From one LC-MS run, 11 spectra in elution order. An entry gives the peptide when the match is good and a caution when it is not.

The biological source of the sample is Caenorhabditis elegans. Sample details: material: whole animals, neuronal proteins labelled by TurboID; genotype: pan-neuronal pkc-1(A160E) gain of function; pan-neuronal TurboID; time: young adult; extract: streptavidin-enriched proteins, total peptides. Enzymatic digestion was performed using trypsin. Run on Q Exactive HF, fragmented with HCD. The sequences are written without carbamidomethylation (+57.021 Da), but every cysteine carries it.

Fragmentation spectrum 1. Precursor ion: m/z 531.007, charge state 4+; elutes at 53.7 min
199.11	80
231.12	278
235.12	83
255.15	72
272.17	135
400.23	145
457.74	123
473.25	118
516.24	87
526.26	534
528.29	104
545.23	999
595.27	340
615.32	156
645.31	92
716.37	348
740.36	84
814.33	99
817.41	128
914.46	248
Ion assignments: internal PT (199.11); internal HP (235.12); y2-17 (255.15); y2 (272.17); y3 (400.23); y8^2 (457.74); y9^2 (526.26); y4 (528.29); b5 (545.23); b11-18^2 (595.27); y5 (615.32); y6 (716.37); y13^2 (740.36); b8 (814.33); y7 (817.41); y8 (914.46)
Top hit: GTDRDPGDQKHPTTSQQPR, 99%
PTMs: none
Formula: C85H137N31O33
Bond coverage: 11 of 18
Organism: Caenorhabditis elegans

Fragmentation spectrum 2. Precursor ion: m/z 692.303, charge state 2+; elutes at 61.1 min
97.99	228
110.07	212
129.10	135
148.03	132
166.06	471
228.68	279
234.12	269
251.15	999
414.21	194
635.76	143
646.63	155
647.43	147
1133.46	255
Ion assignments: imm. H (110.07); y1-18 (129.10); b2 (251.15); b3 (414.21); y9^2 (635.76); y8 (1133.46)
Top hit: IHYYQCENEK, 90%
PTMs: only the fixed ones
Formula: C60H86N16O20S
Bond coverage: 3 of 9
Organism: Caenorhabditis elegans

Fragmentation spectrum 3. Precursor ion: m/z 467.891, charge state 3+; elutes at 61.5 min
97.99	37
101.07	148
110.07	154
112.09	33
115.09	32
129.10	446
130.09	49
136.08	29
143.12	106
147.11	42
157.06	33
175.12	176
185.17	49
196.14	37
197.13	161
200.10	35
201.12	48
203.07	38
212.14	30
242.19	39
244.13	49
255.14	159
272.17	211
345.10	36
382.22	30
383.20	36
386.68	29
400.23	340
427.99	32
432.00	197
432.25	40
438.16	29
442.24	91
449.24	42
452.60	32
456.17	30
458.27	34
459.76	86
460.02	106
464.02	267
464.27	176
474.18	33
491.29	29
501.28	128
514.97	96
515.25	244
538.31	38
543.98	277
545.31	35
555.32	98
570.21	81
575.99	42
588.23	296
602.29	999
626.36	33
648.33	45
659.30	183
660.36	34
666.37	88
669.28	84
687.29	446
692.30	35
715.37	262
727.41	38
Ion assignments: imm. Q (101.07); imm. R-17 (112.09); y1 (175.12); internal IS (201.12); internal SD (203.07); b2 (244.13); y2-17 (255.14); y2 (272.17); internal DDGG (345.10); y3-17 (383.20); y3 (400.23); b4-18 (456.17); b4 (474.18); y4 (515.25); b6-18 (570.21); b6 (588.23); y5 (602.29); a7 (659.30); b7-18 (669.28); b7 (687.29); y6 (715.37)
Top hit: KDDDGGVISDQPR, 99%
PTMs: none
Formula: C56H92N18O24
Bond coverage: 9 of 12
Organism: Caenorhabditis elegans

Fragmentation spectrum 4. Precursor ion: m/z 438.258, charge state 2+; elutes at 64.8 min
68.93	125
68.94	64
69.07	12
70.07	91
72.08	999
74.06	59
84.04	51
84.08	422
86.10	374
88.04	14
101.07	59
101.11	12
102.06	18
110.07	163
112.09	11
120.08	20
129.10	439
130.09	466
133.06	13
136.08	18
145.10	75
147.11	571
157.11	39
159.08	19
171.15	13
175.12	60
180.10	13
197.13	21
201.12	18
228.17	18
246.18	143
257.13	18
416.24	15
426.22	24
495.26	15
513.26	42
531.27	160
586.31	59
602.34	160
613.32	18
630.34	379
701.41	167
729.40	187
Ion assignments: no ion series assigned
Top hit: no confident match

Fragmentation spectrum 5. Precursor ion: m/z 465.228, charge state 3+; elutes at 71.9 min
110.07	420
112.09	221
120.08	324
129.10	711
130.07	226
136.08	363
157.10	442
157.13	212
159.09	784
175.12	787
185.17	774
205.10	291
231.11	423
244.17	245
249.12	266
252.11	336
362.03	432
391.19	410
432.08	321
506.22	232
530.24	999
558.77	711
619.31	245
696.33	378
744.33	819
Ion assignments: no ion series assigned
Top hit: none found

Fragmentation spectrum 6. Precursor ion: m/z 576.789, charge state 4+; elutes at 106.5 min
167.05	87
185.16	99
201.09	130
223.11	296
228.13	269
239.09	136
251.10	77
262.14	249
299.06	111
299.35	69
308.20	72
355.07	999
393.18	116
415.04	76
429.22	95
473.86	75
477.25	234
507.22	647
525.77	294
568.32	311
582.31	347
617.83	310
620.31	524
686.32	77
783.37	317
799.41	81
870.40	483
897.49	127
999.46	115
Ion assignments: internal AE (201.09); internal SY-28 (223.11); internal LN (228.13); internal SY (251.10); y2 (262.14); internal PPL (308.20); y3 (393.18); b9^2 (477.25); y4 (507.22); b10^2 (525.77); b11^2 (582.31); b12^2 (617.83); y5 (620.31); b6 (686.32); y6 (783.37); b7 (799.41); y7 (870.40)
Top hit: ADKAYHIGPPLAAESYLNMDK, 99%
PTMs: none
Formula: C103H158N26O32S
Bond coverage: 12 of 20
Organism: Caenorhabditis elegans

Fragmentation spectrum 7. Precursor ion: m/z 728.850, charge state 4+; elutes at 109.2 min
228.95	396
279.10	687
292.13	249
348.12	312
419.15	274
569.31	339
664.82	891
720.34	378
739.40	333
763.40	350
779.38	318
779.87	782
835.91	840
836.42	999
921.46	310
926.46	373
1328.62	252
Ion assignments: y5 (569.31); y12^2 (664.82); y13-17^2 (720.34); y7 (763.40); y14^2 (779.38); y15^2 (835.91); y15^2 isotope (836.42); y8 (926.46); y12 (1328.62)
Top hit: YSYGNTDTGLGILTQSESVYGHHSGIR, 60%

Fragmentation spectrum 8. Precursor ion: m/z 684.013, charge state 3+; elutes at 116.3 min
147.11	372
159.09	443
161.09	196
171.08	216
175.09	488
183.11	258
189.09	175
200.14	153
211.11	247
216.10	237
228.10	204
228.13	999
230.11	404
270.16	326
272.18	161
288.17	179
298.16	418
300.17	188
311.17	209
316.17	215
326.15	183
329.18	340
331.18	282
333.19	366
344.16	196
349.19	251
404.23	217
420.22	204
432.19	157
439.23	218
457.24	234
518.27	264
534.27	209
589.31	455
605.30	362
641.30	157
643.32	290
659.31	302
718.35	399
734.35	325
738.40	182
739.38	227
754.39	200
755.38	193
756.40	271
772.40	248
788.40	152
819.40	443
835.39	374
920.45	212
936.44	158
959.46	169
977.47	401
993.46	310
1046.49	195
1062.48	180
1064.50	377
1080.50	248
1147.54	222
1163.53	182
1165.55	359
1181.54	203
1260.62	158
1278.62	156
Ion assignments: no ion series assigned
Top hit: no reliable match

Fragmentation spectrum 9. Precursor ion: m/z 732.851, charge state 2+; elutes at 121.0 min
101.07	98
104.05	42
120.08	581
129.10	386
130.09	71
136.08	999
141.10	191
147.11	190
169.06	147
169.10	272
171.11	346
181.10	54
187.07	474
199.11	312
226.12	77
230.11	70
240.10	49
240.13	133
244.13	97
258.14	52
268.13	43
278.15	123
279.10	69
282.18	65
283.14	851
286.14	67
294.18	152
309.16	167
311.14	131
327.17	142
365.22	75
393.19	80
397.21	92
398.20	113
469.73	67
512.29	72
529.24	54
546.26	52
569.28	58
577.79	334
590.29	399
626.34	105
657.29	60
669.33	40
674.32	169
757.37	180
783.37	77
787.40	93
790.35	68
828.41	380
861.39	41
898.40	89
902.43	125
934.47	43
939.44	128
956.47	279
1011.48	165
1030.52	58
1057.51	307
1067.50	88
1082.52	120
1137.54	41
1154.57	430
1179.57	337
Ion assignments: no ion series assigned
Top hit: unidentified
Several fragments fit a peptide of similar m/z: YFPTQAMNFAFK/2 at m/z 732.85, with y1 (147.11); y2 (294.18); b2 (311.14); y3 (365.22); y6 (757.37); y7 (828.41); y8 (956.47); y9 (1057.51); y10 (1154.57)

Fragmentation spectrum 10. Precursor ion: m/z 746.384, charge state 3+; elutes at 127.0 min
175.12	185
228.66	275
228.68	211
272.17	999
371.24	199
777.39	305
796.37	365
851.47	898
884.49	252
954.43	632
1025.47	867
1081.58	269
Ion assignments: y1 (175.12); y2 (272.17); y6 (796.37); b8 (851.47); y8 (954.43); y9 (1025.47); b10-18 (1081.58)
Top hit: VRVNPDGIFTIASATMYEPR, 90%
PTMs: none
Formula: C99H157N27O30S
Bond coverage: 6 of 19
Organism: Caenorhabditis elegans

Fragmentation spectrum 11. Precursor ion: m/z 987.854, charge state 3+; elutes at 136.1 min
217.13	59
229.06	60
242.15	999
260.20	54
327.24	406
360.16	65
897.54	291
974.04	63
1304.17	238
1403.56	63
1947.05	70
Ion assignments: b3 (242.15); y2 (260.20); internal PFD (360.16); y8 (897.54); y17^2 (974.04); y23^2 (1304.17); y17 (1947.05)
Top hit: IAGLPFDSDVYQSDLTVKDPELQAVLK, 60%